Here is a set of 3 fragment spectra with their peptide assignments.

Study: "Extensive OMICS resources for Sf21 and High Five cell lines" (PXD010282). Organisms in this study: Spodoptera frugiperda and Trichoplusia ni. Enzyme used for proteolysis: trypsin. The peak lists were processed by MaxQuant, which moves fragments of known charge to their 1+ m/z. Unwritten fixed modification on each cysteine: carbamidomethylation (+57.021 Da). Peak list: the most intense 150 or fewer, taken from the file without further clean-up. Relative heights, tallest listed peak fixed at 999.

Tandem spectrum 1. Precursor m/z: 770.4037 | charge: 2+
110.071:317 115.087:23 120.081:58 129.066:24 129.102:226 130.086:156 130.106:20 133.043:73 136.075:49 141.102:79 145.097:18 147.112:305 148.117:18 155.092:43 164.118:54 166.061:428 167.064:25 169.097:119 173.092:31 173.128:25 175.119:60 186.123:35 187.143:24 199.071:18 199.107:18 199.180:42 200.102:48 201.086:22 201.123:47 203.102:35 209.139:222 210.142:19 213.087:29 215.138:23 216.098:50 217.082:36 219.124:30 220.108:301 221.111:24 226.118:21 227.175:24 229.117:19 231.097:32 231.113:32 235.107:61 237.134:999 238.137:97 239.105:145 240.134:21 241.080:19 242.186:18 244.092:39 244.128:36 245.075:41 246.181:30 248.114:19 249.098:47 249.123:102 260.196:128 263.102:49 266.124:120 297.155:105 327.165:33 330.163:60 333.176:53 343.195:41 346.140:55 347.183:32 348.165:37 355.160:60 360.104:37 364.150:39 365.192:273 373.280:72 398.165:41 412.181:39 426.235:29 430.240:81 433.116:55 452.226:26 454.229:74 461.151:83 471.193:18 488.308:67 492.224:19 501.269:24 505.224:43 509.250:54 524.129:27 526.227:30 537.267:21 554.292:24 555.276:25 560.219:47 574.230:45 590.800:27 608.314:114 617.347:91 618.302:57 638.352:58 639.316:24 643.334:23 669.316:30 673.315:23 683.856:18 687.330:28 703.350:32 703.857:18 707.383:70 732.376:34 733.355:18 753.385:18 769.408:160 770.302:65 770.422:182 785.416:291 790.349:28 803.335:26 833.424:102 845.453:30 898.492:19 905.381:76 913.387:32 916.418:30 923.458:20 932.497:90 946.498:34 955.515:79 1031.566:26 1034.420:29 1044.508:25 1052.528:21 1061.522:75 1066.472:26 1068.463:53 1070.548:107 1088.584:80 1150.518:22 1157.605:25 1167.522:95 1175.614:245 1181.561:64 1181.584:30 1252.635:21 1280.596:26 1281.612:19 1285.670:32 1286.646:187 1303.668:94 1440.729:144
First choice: VHQSGVVTDEDLIK (firm, 99%)
PTMs: none | Precursor mass error: -0.8 ppm | Bond coverage: 13 of 13
Peak annotations:
- 237.134: b2
- 110.071: imm(H)
- 147.112: y1
- 365.192: b3
- 1175.614: y11
- 129.102: y1-H2O
- 209.139: a2
- 1286.646: y12-NH3
- 130.086: y1-NH3
- 1440.729: y13
- 260.196: y2
- 266.124: HQ internal
- 608.314: b6
- 833.424: y7
- 238.137: b2+i
- 1167.522: b11
- 1303.668: y12
- 617.347: y5
- 932.497: y8
- 461.151: TDED internal
- 1088.584: y10
- 373.280: y3
- 707.383: b7
- 488.308: y4
- 509.250: b5
- 216.098: QS internal
- 201.123: VT internal
- 199.180: LI-CO internal
- 343.195: SGVV internal
- 245.075: DE internal
- 360.104: DED internal
- 348.165: b3-NH3
- 217.082: TD internal
- 244.128: SGV internal
- 732.376: y6
- 1285.670: y12-H2O
- 347.183: b3-H2O
- 219.124: b2-H2O
- 452.226: b4
- 1031.566: y9
- 1157.605: y11-H2O
- 173.128: VT-CO internal
- 227.175: LI internal
- 643.334: y12-H2O²⁺
- 226.118: SGV-H2O internal
- 923.458: b9
- 130.106: y1-H2O+i
- 210.142: a2+i
- 229.117: DL internal
- 492.224: b5-NH3
- 199.071: TD-H2O internal
- 242.186: y2-H2O
- 148.117: y1+i

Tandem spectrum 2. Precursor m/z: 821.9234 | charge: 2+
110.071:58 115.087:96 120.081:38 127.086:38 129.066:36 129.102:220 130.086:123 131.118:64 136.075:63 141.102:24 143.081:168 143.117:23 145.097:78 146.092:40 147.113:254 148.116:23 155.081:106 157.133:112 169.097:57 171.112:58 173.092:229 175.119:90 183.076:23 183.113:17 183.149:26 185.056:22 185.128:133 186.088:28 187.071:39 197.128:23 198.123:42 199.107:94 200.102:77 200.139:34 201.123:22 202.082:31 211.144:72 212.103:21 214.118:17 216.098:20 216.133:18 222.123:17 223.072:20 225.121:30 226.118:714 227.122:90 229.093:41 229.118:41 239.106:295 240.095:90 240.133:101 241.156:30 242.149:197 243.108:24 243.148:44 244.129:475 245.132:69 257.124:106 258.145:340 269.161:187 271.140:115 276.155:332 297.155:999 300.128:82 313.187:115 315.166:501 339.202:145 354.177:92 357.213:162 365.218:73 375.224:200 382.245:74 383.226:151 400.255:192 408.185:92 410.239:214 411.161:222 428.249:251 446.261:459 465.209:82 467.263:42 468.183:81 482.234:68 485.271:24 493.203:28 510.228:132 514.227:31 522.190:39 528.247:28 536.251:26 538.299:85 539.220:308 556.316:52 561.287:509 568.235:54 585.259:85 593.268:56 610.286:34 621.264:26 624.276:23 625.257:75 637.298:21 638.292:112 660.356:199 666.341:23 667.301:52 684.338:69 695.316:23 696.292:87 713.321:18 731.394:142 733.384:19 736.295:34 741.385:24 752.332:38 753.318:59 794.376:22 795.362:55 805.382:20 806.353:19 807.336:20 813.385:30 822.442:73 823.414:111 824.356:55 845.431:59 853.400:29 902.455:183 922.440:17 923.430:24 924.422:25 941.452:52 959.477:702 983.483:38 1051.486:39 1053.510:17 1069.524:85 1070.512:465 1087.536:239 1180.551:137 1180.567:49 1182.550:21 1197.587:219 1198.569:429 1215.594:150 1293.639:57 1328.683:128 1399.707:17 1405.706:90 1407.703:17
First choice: AATALQQGGNAVDAVEK (firm, 99%)
PTMs: none | Precursor mass error: +0.0 ppm | Bond coverage: 15 of 16 | Organism: Spodoptera frugiperda
Peak annotations:
- 297.155: b4-H2O
- 226.118: b3-H2O
- 959.477: y10
- 561.287: y5
- 315.166: b4
- 244.129: b3
- 1070.512: y11-NH3
- 446.261: y4
- 1198.569: y12-NH3
- 258.145: y2-H2O
- 276.155: y2
- 147.113: y1
- 428.249: b5
- 1087.536: y11
- 173.092: AT internal
- 129.102: y1-H2O
- 1197.587: b13
- 410.239: b5-H2O
- 375.224: y3
- 660.356: y6
- 242.149: LQ internal
- 400.255: a5
- 902.455: y9
- 143.081: b2
- 357.213: y3-H2O
- 1215.594: y12
- 731.394: y7
- 185.128: AL internal
- 1328.683: y13
- 130.086: y1-NH3
- 313.187: ALQ internal
- 157.133: AL-CO internal
- 257.124: QQ internal
- 155.081: AT-H2O internal
- 115.087: a2
- 227.122: b3-H2O+i
- 1069.524: y11-H2O
- 538.299: b6-H2O
- 300.128: GGNA internal
- 145.097: AT-CO internal
- 245.132: b3+i
- 845.431: y8
- 171.112: AV internal
- 1180.567: b13-NH3
- 229.118: VE internal
- 229.093: GGN internal
- 187.071: DA internal
- 983.483: b11
- 186.088: QG internal
- 243.108: QGG internal
- 741.385: b8
- 148.116: y1+i
- 143.117: AV-CO internal
- 201.123: VE-CO internal
- 216.133: a3
- 1399.707: y14

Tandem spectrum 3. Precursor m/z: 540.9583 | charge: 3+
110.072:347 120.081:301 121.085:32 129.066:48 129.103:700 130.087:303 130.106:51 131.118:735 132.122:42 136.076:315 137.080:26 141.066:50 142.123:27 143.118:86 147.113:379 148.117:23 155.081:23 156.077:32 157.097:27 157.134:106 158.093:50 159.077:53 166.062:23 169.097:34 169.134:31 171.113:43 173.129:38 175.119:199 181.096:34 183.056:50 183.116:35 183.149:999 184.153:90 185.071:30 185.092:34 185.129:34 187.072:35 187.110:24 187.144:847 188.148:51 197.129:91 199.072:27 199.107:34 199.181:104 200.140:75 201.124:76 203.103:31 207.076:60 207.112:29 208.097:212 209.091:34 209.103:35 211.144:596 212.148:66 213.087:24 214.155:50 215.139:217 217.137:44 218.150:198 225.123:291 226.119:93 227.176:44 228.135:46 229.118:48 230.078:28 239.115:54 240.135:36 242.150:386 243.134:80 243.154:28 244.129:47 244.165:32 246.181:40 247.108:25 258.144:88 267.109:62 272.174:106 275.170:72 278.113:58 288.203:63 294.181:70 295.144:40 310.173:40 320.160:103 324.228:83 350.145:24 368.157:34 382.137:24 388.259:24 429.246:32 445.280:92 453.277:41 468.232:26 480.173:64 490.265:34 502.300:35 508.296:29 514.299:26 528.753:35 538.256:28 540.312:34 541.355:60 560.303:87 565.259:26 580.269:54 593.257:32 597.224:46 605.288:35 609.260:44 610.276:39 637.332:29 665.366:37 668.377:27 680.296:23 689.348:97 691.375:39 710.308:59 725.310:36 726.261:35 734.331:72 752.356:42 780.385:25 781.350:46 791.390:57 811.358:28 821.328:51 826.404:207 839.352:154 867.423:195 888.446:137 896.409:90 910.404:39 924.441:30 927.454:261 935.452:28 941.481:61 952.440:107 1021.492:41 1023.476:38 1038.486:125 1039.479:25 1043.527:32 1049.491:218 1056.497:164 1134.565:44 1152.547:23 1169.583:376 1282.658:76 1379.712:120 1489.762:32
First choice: LQPIIETHEDNLAK (firm, 99%)
PTMs: none | Precursor mass error: +0.7 ppm | Bond coverage: 11 of 13
Peak annotations:
- 129.103: y1-H2O
- 242.150: b2
- 147.113: y1
- 1169.583: y10
- 110.072: imm(H)
- 130.087: y1-NH3
- 225.123: b2-NH3
- 927.454: y8
- 826.404: y7
- 218.150: y2
- 1056.497: y9
- 1038.486: y9-H2O
- 1379.712: y12
- 689.348: y6
- 445.280: y4
- 560.303: y5
- 324.228: PII internal
- 201.124: y2-NH3
- 1282.658: y11
- 200.140: y2-H2O
- 130.106: y1-H2O+i
- 214.155: a2
- 691.375: PIIETH internal
- 528.753: y9²⁺
- 368.157: ETH internal
- 1489.762: y13-H2O
- 243.154: b2+i
- 350.145: ETH-H2O internal
- 382.137: HED internal
- 148.117: y1+i
- 1152.547: y10-NH3